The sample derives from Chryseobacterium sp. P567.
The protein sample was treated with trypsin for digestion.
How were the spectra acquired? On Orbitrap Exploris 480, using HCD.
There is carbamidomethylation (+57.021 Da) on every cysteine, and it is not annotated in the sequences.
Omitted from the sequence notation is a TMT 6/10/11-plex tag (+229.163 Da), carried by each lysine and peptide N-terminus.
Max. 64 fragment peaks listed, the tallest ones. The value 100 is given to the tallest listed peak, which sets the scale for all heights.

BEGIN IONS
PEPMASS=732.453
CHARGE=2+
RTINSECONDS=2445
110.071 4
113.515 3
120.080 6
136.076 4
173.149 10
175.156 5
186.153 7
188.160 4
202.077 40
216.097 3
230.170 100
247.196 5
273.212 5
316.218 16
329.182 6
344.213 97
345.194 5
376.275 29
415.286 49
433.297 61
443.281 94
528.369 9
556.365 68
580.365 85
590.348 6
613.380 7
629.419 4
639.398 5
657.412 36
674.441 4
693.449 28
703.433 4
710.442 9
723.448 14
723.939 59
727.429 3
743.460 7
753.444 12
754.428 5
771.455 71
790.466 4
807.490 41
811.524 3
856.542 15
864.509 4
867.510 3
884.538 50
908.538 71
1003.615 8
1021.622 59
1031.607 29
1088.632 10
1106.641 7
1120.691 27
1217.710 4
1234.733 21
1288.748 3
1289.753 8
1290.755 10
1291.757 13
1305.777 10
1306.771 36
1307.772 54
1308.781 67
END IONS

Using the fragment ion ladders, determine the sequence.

Taking the precursor at m/z 732.453 with its charge of 2+, we get a neutral mass of 1462.891 Da.

y series, C-terminal end first, starting from the mass of water plus a proton (19.018):
y1 376.275: +357.257 = K(+229.16)
y2 433.297: +57.022 = G
y3 580.365: +147.068 = F
y4 693.449: +113.084 = L/I
y5 807.490: +114.041 = N
y6 908.538: +101.048 = T
y7 1021.622: +113.084 = L/I
y8 1120.691: +99.069 = V
What is left from the last y ion to MH+: 343.21 = N with the terminal +229.16

With a proton (1.007) as the starting point, the b ladder from the N-terminus reads:
b1 344.213: +343.206 = N with the terminal +229.16
b2 443.281: +99.068 = V
b3 556.365: +113.084 = L/I
b4 657.412: +101.047 = T
b5 771.455: +114.043 = N
b6 884.538: +113.083 = L/I
b7 1031.607: +147.069 = F
b8 1088.632: +57.025 = G
Interval from the last b ion to the full peptide (MH+ less H2O): 357.26 = K(+229.16)

It matches NVLTNIFGK, which is 1462.891 Da by calculation. Caveat: nothing in these steps tells L from I.

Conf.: 99%
Ion assignments: 376.275 = y1+ | 433.297 = y2+ | 580.365 = y3+ | 693.449 = y4+ | 807.490 = y5+ | 908.538 = y6+ | 1021.622 = y7+ | 1120.691 = y8+ | 344.213 = b1+ | 443.281 = b2+ | 556.365 = b3+ | 657.412 = b4+ | 771.455 = b5+ | 884.538 = b6+ | 1031.607 = b7+ | 1088.632 = b8+ | 790.466 = y5-NH3+ | 1003.615 = y7-H2O+ | 639.398 = b4-H2O+ | 753.444 = b5-H2O+ | 754.428 = b5-NH3+ | 867.510 = b6-NH3+ | 316.218 = a1+ | 415.286 = a2+ | 528.369 = a3+ | 629.419 = a4+ | 743.460 = a5+ | 856.542 = a6+ | 723.448 = precursor-H2O++ | 723.939 = precursor-NH3++ | 216.097 = TN internal | 329.182 = LTN internal | 120.080 = F immonium | 230.170 = whole tag